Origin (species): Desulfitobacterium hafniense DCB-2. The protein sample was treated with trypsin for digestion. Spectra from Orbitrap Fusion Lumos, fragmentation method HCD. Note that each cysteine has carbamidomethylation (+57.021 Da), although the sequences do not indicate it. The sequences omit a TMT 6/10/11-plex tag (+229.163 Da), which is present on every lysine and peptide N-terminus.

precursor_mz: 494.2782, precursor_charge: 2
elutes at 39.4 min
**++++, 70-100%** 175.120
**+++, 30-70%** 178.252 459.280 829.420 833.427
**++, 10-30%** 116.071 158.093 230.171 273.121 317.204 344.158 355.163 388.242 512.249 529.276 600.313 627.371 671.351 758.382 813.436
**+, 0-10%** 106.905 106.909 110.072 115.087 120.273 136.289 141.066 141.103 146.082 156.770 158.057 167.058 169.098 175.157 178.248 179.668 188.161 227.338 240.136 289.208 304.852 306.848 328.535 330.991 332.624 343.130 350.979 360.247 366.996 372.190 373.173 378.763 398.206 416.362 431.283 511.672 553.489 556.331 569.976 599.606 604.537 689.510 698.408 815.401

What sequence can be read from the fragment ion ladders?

Precursor record: m/z 494.2782 | charge 2+ | neutral mass 986.542 Da.

From the C-terminus, the y series, with water plus one proton (19.018) as its origin:
y1 175.120: +156.102 = R
y(n) 529.276: +354.156 = a stretch that the mass alone does not identify
y(n) 600.313: +71.037 = A
y(n) 671.351: +71.038 = A
Gap between the last y ion and the whole peptide (MH+): 316.20 = S with the terminal +229.16

From the N-terminus, the b series, with one proton (1.007) as its origin:
b1 317.204: +316.197 = S with the terminal +229.16
b2 388.242: +71.038 = A
b3 459.280: +71.038 = A
b4 556.331: +97.051 = P
b5 627.371: +71.040 = A
b6 698.408: +71.037 = A
b7 813.436: +115.028 = D
MH+ minus water minus the last b ion: 156.10 = R

Peptide match SAAPAADR; calc. mass 986.535 Da.

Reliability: 0.99
Matched peaks:
AP-CO internal 141.10
y1-NH3 158.09
AP internal 169.10
y1 175.12
tag ion 230.17
AAP internal 240.14
y2-NH3 273.12
a1 289.21
b1 317.20
y3-NH3 344.16
PAAD internal 355.16
a2 360.25
b2 388.24
a3 431.28
b3 459.28
y5-NH3 512.25
y5 529.28
b4 556.33
y6 600.31
b5 627.37
y7 671.35
b6 698.41
b7 813.44